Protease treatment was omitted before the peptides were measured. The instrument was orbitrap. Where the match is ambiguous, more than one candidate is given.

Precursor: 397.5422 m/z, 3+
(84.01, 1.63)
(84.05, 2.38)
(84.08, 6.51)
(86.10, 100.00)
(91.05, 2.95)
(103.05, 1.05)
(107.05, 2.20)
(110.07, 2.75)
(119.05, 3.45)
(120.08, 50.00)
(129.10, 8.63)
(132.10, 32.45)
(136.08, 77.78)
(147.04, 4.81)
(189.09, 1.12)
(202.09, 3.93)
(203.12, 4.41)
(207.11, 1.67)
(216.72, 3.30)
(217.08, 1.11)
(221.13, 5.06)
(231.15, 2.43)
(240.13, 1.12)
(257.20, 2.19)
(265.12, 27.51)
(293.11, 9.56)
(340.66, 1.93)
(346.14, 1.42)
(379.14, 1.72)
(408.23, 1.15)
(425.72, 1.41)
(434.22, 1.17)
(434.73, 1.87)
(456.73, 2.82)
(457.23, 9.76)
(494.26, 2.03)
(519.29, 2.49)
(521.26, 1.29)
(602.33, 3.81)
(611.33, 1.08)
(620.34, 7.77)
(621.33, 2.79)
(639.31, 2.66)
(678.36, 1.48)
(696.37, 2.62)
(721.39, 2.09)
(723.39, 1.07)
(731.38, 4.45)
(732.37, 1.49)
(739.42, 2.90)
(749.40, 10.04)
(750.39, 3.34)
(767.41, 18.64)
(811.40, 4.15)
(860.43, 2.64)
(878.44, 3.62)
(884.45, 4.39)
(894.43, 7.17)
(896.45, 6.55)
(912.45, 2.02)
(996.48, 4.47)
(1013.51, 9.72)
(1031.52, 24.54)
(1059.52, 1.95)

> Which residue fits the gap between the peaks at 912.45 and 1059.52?
Gap 147.07: phenylalanine (F), residue mass 147.07.

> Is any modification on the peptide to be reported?
No reportable modification.

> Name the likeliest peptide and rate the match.
YEKKFDTFI (confidence 98%)

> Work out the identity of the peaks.
84.05,imm. E-H2O
84.08,imm. K-NH3
86.10,imm. L/I
120.08,imm. F
132.10,y1
136.08,imm. Y
189.09,DT-CO internal
217.08,DT internal
257.20,KK internal
265.12,a2
293.11,b2
456.73,b7++
519.29,KKFD internal
521.26,b8-H2O++
678.36,b5-H2O
696.37,b5
811.40,b6
884.45,a7
894.43,b7-H2O
912.45,b7
1031.52,a8
1059.52,b8